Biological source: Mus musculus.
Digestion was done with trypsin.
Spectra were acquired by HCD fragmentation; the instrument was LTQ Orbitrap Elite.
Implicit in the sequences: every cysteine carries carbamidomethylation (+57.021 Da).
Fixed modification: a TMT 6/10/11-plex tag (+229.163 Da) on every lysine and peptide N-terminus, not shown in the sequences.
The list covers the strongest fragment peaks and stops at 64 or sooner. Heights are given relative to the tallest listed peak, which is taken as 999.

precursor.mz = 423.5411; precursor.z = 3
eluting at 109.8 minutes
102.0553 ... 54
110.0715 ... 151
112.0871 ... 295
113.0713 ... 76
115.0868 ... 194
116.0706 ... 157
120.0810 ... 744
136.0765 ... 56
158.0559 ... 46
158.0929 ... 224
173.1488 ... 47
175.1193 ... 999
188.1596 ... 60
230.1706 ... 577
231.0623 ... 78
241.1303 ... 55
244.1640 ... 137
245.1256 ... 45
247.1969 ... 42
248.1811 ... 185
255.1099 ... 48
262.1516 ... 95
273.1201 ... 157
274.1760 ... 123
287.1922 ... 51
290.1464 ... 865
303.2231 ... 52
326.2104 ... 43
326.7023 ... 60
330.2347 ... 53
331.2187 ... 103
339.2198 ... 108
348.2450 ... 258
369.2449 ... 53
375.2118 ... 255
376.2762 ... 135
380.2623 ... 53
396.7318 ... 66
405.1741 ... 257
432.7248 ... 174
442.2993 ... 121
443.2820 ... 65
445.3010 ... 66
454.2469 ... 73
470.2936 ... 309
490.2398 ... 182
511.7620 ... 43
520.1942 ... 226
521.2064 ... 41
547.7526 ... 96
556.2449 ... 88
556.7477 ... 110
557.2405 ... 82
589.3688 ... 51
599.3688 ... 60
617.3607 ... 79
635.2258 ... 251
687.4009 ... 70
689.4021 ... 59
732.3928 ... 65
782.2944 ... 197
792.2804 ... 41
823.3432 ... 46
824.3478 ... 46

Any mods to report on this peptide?
No, none to report.

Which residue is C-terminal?
The residue is arginine (R).

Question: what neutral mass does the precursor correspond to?
It comes to 1267.601 Da, via (m/z − 1.00728) × 3.

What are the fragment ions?
175.12: y1 +R | 290.15: y2 +D | 405.17: y3 +D | 635.23: y5 +DD | 782.29: y6 +F | 331.22: b1 +T | 244.16: b2++ +R | 375.21: b4++ +FD | 432.72: b5++ +D | 490.24: b6++ +D | 547.75: b7++ +D | 158.09: y1-NH3 | 273.12: y2-NH3 | 470.29: b2-NH3 | 617.36: b3-NH3 | 732.39: b4-NH3 | 303.22: a1 | 231.06: int(DD) | 112.09: imm(R-NH3) | 120.08: imm(F) | 230.17: whole tag

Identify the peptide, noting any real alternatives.
TRFDDDDR
P(correct): 0.99
Other candidates: none close

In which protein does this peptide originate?
Lupus La protein homolog (Ssb, P32067), residues 377 to 384.

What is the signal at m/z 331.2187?
m/z 331.2187 is due to b1, that is, the first residue (T), charge 1+.